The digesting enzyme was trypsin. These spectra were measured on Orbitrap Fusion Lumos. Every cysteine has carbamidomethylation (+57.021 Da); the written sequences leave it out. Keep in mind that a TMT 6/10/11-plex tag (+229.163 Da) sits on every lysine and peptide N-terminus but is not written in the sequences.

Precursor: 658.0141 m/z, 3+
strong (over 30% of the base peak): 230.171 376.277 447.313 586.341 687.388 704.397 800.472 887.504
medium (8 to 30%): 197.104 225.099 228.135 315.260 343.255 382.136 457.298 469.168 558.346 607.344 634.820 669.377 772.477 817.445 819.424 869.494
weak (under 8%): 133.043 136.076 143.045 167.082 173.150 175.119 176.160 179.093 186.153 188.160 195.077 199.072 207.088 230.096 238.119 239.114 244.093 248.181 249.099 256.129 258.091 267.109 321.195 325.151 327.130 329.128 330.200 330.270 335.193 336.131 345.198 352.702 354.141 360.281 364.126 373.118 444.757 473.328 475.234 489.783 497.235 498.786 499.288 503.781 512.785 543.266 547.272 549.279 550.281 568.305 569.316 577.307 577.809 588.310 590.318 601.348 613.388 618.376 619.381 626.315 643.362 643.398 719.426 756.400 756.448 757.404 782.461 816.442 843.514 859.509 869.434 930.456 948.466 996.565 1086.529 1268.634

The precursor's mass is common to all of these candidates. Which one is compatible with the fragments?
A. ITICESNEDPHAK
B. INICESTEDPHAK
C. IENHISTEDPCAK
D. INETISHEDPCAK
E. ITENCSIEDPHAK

Answer D: INETISHEDPCAK. A count of matched b and y ions gives 3 for A, 4 for B, 13 for C, 18 for D and 4 for E.

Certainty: very strong, 99%
Ions assigned: 133.04 (imm C(cam)), 197.10 (SH-CO internal), 207.09 (SH-H2O internal), 225.10 (SH internal), 230.10 (PC-CO internal), 230.17 (cleaved tag), 239.11 (HE-CO internal), 244.09 (NE internal), 249.10 (HE-H2O internal), 258.09 (PC internal), 267.11 (HE internal), 315.26 (a1), 329.13 (PCA internal), 336.13 (SHE-H2O internal), 343.26 (b1), 352.70 (y4 2+), 354.14 (SHE internal), 364.13 (HED-H2O internal), 373.12 (DPC internal), 376.28 (y1), 382.14 (HED internal), 447.31 (y2), 457.30 (b2), 469.17 (SHED internal), 503.78 (b7-H2O 2+), 512.79 (b7 2+), 543.27 (y7 2+), 558.35 (a3), 568.31 (b8-H2O 2+), 569.32 (b3-NH3), 577.31 (b8 2+), 577.81 (b8 2+ isotope), 586.34 (b3), 590.32 (y3-NH3), 607.34 (y3), 634.82 (b9 2+), 669.38 (b4-H2O), 687.39 (b4), 704.40 (y4), 772.48 (a5), 782.46 (b5-H2O), 800.47 (b5), 819.42 (y5), 859.51 (a6), 869.49 (b6-H2O), 887.50 (b6), 930.46 (y6-H2O), 948.47 (y6), 1268.63 (b9)
Probably co-isolated: QTAASAGLVDAPAPSAASR (3+, m/z 657.36): 175.12 (y1), 588.31 (y6), 601.35 (b4), 756.40 (y8), 816.44 (b7)